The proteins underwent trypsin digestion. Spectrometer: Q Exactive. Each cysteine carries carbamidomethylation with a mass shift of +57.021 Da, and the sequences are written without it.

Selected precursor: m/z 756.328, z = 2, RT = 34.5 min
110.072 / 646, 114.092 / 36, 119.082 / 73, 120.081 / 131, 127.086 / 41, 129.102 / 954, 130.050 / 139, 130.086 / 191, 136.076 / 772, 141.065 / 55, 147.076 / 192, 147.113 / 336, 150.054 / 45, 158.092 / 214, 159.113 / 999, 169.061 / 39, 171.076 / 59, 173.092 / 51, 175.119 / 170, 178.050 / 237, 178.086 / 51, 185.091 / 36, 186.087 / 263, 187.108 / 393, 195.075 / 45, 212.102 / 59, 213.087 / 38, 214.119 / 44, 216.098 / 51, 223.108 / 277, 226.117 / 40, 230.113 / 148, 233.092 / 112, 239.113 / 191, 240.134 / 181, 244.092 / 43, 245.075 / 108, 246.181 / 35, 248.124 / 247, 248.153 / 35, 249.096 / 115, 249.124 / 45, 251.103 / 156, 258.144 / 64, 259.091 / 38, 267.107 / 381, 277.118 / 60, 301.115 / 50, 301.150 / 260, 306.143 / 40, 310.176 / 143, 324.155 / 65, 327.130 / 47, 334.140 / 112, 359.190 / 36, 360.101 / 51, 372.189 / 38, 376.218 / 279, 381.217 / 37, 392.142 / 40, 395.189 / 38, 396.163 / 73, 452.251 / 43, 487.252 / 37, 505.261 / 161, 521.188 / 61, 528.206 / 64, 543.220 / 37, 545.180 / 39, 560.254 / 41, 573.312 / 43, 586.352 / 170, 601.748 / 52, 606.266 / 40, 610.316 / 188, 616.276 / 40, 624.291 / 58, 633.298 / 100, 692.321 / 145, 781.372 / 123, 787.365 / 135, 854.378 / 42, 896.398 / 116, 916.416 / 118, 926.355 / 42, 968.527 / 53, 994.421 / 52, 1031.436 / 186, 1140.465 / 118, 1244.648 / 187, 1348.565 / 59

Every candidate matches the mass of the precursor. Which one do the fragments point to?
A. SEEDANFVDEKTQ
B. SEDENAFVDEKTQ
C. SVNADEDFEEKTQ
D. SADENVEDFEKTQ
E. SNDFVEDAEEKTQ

C = SVNADEDFEEKTQ. Counting the matched b and y ions gives 4 for A, 4 for B, 10 for C, 5 for D and 4 for E.

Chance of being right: 0.99
Fragment matches: 120.081: imm. F, 130.050: y1-NH3+, 147.076: y1+, 159.113: a2+, 187.108: b2+, 230.113: y2-H2O+, 248.124: y2+, 301.115: NAD internal, 301.150: b3+, 359.190: y3-NH3+, 360.101: DED internal, 372.189: b4+, 376.218: y3+, 392.142: EDF internal, 487.252: y4-H2O+, 505.261: y4+, 521.188: EDFE internal, 781.372: y6+, 896.398: y7+, 1140.465: y9+